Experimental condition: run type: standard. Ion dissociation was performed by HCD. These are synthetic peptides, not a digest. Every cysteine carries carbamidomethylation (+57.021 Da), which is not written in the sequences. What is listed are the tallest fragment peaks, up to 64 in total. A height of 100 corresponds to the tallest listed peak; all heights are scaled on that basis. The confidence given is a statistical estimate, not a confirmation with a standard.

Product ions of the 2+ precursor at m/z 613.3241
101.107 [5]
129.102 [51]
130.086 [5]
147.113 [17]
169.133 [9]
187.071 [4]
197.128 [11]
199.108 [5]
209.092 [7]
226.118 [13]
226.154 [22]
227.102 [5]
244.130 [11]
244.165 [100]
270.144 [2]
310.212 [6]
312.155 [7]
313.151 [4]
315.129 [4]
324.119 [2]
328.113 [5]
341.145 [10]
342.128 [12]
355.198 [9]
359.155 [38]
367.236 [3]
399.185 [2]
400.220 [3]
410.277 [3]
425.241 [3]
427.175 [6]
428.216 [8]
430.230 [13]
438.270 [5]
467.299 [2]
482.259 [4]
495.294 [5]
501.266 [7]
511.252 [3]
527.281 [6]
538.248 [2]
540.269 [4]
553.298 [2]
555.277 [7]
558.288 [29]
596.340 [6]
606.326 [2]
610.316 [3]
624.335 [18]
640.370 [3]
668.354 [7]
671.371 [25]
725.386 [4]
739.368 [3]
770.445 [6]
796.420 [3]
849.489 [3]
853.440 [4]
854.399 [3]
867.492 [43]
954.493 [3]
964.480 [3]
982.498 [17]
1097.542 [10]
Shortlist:
- KDDPVLGAGEPK | confident, 99%
PTMs: none
Chemical formula: C53H88N14O19
Calculated mass: 1224.6350 Da
Intensity explained: 83%
Neutral mass: 1224.634 Da
Order not fixed by the main ion series: none
Annotation: 147.113 [y1 +K], 244.165 [y2 +P], 430.230 [y4 +GE], 501.266 [y5 +A], 558.288 [y6 +G], 671.371 [y7 +L], 770.445 [y8 +V], 867.492 [y9 +P], 1097.542 [y11 +DD], 244.130 [b2 +KD], 359.155 [b3 +D], 555.277 [b5 +PV], 668.354 [b6 +L], 725.386 [b7 +G], 796.420 [b8 +A], 853.440 [b9 +G], 540.269 [b11^2 +EP], 129.102 [y1-H2O], 130.086 [y1-NH3], 226.154 [y2-H2O], 355.198 [y3-H2O], 849.489 [y9-H2O], 425.241 [y9-H2O^2], 226.118 [b2-H2O], 227.102 [b2-NH3], 341.145 [b3-H2O], 342.128 [b3-NH3], 538.248 [b5-NH3], 964.480 [b10-H2O], 101.107 [a1], 527.281 [a5], 640.370 [a6], 169.133 [PV-CO internal], 187.071 [GE internal], 197.128 [PV internal], 310.212 [PVL internal], 312.155 [DPV internal], 315.129 [GAGE internal], 328.113 [DDP internal], 367.236 [PVLG internal], 438.270 [PVLGA internal], 495.294 [PVLGAG internal]